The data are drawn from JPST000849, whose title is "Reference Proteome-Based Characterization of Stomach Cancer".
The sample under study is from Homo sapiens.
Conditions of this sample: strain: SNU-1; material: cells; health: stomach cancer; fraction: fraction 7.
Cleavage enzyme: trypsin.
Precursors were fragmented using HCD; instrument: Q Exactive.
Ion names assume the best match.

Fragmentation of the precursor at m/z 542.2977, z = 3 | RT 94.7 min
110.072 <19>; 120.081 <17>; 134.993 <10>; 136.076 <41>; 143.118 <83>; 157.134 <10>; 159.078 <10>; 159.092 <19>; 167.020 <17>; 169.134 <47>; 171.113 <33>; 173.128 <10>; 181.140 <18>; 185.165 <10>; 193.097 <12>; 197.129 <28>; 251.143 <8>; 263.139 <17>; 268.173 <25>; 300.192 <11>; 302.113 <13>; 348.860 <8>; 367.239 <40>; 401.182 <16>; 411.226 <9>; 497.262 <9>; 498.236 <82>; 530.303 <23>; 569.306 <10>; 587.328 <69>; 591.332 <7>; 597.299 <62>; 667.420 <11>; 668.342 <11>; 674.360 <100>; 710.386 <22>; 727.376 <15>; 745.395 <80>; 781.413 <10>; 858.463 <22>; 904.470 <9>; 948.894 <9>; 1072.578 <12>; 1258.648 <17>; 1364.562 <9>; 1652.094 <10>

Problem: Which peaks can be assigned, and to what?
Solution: 181.140 = y1+ +R[+6.0201], 268.173 = y2+ +S, 530.303 = y4+ +YV, 587.328 = y5+ +G, 674.360 = y6+ +S, 745.395 = y7+ +A, 1072.578 = y10+ +DVL, 171.113 = b2+ +AV, 367.239 = b4+ +PV, 668.342 = b6+ +WD, 1258.648 = b12+, 251.143 = y2-NH3+, 727.376 = y7-H2O+, 143.118 = a2+, 159.078 = internal AS, 169.134 = internal VP-CO, 197.129 = internal VP, 263.139 = internal YV, 302.113 = internal WD, 401.182 = internal VWD, 498.236 = internal PVWD, 710.386 = internal PVWDVL, 136.076 = Y immonium, 159.092 = W immonium

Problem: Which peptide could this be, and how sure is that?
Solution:
  AVPVWDVLASGYVSR[+6.0201], very strong